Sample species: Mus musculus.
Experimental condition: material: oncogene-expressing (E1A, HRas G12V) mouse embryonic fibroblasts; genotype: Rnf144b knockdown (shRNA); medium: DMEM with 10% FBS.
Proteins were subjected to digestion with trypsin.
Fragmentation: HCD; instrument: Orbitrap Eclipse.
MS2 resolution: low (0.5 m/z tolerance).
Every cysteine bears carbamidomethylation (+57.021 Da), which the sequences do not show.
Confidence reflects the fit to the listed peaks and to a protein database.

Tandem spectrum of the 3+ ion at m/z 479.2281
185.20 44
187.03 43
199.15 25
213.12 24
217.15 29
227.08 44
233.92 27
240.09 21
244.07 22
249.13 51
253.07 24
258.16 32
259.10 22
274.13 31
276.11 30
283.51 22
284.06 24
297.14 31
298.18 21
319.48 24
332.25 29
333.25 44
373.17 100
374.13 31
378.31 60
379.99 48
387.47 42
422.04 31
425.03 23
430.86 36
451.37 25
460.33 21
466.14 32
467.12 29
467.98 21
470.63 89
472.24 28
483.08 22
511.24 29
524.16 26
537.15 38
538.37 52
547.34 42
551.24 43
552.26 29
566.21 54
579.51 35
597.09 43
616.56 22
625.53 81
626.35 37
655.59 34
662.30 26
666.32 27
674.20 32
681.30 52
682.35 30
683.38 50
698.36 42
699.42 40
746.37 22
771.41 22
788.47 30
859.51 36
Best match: ADGVEEHPEVPEK 99%
Theoretical neutral mass: 1434.6627 Da | Mass error: -0.2 ppm | Cleavages seen: 6 of 12 | From protein: TELO2-interacting protein 2 (Tti2, Q8BGV4) | Protein positions: 101-113 | Order not shown by the fragments: A1-D2, E5-H7, P8-V10, E12-K13
Matched peaks: 373.17 is y3+ | 625.53 is y11++ | 597.09 is y10++ | 187.03 is b2+ | 698.36 is y6+ | 547.34 is y9++ | 374.13 is y3+ isotope | 276.11 is y2+ | 472.24 is y4+ or b5+ | 483.08 is y8++ or b9++ | 244.07 is b3+